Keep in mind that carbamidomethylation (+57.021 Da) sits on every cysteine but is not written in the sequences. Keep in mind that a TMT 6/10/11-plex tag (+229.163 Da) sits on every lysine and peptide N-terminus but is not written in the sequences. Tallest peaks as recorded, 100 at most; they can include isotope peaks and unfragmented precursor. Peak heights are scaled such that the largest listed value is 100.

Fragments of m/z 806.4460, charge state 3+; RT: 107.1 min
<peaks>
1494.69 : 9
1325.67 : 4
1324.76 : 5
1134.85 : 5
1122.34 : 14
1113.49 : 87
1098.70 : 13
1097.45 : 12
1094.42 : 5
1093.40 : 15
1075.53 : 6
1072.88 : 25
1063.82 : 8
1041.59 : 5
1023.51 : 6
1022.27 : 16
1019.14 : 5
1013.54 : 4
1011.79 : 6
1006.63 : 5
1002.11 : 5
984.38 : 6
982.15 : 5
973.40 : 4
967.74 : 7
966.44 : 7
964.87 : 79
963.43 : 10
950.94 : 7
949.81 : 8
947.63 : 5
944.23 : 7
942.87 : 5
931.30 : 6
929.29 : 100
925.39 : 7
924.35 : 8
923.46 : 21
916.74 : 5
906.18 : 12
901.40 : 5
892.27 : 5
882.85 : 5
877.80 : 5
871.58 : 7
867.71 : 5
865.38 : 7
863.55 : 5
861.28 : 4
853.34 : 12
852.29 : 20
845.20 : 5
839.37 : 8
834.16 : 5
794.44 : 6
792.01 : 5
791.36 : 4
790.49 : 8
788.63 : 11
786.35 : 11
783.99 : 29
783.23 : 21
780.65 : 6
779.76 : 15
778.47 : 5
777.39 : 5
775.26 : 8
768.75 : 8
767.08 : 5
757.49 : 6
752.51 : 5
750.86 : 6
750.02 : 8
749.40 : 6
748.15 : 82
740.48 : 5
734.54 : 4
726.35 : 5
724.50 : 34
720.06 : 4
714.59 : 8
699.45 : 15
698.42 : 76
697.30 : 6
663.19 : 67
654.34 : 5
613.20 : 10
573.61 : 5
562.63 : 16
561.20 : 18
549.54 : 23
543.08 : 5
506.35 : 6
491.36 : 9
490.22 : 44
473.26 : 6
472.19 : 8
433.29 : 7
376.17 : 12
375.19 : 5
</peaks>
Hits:
#1 LDIGQDLIQVAVAQYADTVR, probability 99%
Chemical formula: C104[13C]4H178N27[15N]O34 | Monoisotopic mass: 2416.3165 Da | Error: -0.1 ppm | Neutral mass: 2416.316 Da | Residues the ladder does not order: L1-D6, Q9-V10
Matched peaks: y3 375.19, y4 490.22, y5 561.20, y6 724.50, y7 852.29, y8 923.46, y10 1093.40, b6 871.58, b7 984.38, b8 1097.45, b10 1324.76, b10(2+) 663.19, b11(2+) 698.42, b12 1494.69, b12(2+) 748.15, b13(2+) 783.23, b15(2+) 929.29, b16(2+) 964.87, b18(2+) 1072.88, b19(2+) 1122.34, y4-18 472.19, b7-18 966.44, y9 or b17(2+) 1022.27, y4 13C 491.36, y8 13C 924.35, y10 13C 1094.42, b10 13C 1325.67

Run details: Sample species: Sus scrofa domesticus. Sample conditions: material: lung tissue; tmt mix: control and hydrogen sulfide inhalation lung samples; fraction: fraction 4. Cleavage enzyme: trypsin. The peptide ions were fragmented by CID; the mass spectrometer was Orbitrap Fusion Lumos. Fragments were measured at unit resolution, so match them within 0.5 m/z.